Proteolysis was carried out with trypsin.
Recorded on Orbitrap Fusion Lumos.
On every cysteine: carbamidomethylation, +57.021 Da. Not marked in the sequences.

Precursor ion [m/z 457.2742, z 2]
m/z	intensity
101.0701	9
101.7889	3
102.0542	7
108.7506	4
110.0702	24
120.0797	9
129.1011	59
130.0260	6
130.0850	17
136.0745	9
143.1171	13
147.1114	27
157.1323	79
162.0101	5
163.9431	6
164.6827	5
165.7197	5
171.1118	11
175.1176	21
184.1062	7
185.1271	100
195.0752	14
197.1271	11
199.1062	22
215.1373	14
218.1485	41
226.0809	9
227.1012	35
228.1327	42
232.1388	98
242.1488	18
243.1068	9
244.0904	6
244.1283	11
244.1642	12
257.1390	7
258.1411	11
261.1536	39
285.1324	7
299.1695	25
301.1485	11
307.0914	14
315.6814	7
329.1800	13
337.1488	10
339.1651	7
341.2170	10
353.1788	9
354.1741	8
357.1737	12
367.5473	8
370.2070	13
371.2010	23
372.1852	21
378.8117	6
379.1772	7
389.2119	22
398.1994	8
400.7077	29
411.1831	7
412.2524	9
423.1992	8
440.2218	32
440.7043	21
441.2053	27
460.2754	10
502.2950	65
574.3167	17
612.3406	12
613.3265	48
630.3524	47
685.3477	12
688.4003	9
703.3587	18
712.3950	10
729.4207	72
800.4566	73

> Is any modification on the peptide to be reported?
No modifications to list.

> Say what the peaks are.
Imm-Q 101.0701 | y1-H2O 129.1011 | y1-NH3 130.0850 | internal AV-CO 143.1171 | y1 147.1114 | a2 157.1323 | internal AV 171.1118 | b2 185.1271 | internal VQ 228.1327 | internal QL 242.1488 | internal QN 243.1068 | y2-NH3 244.1283 | y2 261.1536 | internal AVQ 299.1695 | y5^2+ 315.6814 | internal VQL 341.2170 | internal QLQ 370.2070 | y3-H2O 371.2010 | y3-NH3 372.1852 | y3 389.2119 | b4 412.2524 | y4 502.2950 | y5-NH3 613.3265 | y5 630.3524 | y6-NH3 712.3950 | y6 729.4207 | y7 800.4566

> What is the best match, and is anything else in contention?
IAVQLQNK
Reliability: very high, 99%

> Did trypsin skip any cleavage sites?
Missed sites: 0.